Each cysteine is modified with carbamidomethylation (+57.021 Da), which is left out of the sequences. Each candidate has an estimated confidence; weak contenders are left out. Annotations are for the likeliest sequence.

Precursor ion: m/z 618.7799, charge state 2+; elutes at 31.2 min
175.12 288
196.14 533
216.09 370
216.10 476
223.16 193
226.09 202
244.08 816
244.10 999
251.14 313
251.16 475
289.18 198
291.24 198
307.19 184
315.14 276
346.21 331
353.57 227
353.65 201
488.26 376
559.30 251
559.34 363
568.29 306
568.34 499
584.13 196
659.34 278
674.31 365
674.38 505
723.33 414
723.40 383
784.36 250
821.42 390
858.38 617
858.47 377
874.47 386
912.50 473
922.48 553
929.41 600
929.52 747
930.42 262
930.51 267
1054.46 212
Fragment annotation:
175.12	y1
488.26	y4
559.34	y5
674.38	y6
821.42	y7
922.48	y8
244.10	b2
315.14	b3
226.09	b2-H2O
216.10	a2
Potential peptides:
  NEATM[+15.9949]DAAIER [very high]
Modifications: oxidation on M5
Elemental formula: C48H81N15O21S
Explained intensity: 29%
Backbone bonds with an ion: 7 of 10
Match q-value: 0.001
Precursor neutral mass: 1235.545 Da

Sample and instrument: Peptides were produced with trypsin as the protease. Tandem mass spectra were obtained on Orbitrap Fusion Lumos. The fragment scans are low resolution (about ±0.5 m/z).